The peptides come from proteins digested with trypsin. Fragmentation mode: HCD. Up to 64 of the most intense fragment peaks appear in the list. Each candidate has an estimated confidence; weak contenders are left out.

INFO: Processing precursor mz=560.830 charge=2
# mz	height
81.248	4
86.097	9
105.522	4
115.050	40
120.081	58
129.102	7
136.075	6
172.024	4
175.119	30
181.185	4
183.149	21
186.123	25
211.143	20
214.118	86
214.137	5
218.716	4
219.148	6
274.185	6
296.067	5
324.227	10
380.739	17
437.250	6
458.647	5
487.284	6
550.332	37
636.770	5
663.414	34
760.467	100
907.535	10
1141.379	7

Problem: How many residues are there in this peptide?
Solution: 9 amino acid residues.

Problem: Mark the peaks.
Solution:
760.467 y(6)
214.118 b(2)
120.081 immonium F
115.050 b(1)
550.332 y(4)
663.414 y(5)
175.119 y(1)
186.123 a(2)
183.149 int PL-CO
211.143 int PL
380.739 y(6)²⁺
907.535 y(7)
324.227 int PLL
86.097 immonium L/I
136.075 immonium Y
274.185 y(2)
437.250 y(3)

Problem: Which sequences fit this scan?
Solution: [Carbamyl]-AVFPLLYVR
Confidence: 0.99
Other candidates: nothing close